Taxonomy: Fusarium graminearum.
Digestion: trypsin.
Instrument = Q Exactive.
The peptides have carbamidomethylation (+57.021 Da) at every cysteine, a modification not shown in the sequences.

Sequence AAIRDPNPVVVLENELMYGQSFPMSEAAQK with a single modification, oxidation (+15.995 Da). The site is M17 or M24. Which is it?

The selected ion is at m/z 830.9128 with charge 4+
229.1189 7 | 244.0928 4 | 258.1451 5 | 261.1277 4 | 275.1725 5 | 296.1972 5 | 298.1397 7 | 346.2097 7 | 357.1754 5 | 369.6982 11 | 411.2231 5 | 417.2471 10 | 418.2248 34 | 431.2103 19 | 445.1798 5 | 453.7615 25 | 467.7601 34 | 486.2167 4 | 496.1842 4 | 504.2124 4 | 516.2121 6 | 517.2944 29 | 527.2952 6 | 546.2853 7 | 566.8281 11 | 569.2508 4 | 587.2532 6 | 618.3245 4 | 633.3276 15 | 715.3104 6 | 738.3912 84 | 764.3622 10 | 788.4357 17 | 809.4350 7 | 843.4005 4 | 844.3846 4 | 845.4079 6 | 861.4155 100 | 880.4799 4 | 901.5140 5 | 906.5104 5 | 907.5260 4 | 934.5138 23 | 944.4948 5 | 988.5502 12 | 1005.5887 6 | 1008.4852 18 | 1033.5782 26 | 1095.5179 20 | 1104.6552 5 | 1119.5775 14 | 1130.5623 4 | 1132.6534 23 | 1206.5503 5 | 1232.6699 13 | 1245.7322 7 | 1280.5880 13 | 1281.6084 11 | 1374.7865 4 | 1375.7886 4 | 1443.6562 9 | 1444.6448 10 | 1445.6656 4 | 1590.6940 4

Evidence: y8++ at 431.2103, y8 at 861.4155 and y10 at 1095.5179. Fits M17. Does not fit M24. The answer is M17, corresponding to AAIRDPNPVVVLENELM[Oxidation]YGQSFPMSEAAQK.

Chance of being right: 0.99
Peak annotations:
int EN	244.0928
y2-NH3	258.1451
int LM[Oxidation]	261.1277
y2	275.1725
int PVV	296.1972
y3	346.2097
int LEN	357.1754
b7++	369.6982
y4	417.2471
b8++	418.2248
y8++	431.2103
int PMSE	445.1798
b9++	467.7601
int M[Oxidation]YGQ	496.1842
int NELM[Oxidation]	504.2124
int PMSEA	516.2121
b10++	517.2944
b5	527.2952
y5	546.2853
b11++	566.8281
int PMSEAA	587.2532
y6	633.3276
b7	738.3912
y7	764.3622
b15++	809.4350
y8-H2O	843.4005
y8-NH3	844.3846
y8	861.4155
b9	934.5138
a10	1005.5887
y9	1008.4852
b10	1033.5782
y10	1095.5179
a11	1104.6552
b11	1132.6534
y11-NH3	1206.5503
b12	1245.7322
y12	1280.5880
b13	1374.7865
b13 isotope	1375.7886
y13	1443.6562
y14	1590.6940